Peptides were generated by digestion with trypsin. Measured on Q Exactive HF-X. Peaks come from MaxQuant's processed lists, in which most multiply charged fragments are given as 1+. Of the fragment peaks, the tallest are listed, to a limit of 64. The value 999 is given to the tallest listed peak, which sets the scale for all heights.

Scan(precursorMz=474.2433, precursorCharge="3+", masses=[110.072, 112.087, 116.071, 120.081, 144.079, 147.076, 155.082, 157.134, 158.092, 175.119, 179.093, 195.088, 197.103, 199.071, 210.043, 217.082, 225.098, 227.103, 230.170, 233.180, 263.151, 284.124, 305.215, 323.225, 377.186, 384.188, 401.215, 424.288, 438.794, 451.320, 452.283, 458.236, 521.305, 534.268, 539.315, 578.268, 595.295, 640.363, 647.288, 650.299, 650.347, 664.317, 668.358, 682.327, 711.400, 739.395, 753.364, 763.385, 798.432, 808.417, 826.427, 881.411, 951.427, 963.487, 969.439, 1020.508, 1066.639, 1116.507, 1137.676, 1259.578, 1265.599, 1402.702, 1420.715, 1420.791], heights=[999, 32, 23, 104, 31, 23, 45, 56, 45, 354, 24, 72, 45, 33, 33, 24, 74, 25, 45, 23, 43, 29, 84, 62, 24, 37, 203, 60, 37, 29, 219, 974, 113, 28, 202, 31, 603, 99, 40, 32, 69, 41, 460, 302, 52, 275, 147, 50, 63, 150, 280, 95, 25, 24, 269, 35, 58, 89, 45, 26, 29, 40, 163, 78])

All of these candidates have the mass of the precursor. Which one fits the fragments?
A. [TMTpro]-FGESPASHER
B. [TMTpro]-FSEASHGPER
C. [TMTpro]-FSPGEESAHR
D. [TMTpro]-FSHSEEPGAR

B, sequence [TMTpro]-FSEASHGPER.

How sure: 0.99
Fragment ions: 110.072 immonium H, 112.087 immonium R-NH3, 120.081 immonium F, 155.082 GP internal, 158.092 y1-NH3, 175.119 y1, 195.088 HG internal, 197.103 SH-CO internal, 199.071 SE-H2O internal, 217.082 SE internal, 225.098 SH internal, 227.103 PE internal, 284.124 GPE internal, 305.215 cleaved tag, 377.186 y7²⁺, 384.188 y3-NH3, 401.215 y3, 424.288 a1, 452.283 b1, 458.236 y4, 521.305 b2-H2O, 539.315 b2, 578.268 y5-NH3, 595.295 y5, 640.363 a3, 650.347 b3-H2O, 664.317 y6-H2O, 668.358 b3, 682.327 y6, 711.400 a4, 739.395 b4, 753.364 y7, 798.432 a5, 808.417 b5-H2O, 826.427 b5, 951.427 y9-H2O, 963.487 b6, 969.439 y9, 1020.508 b7, 1420.715 precursor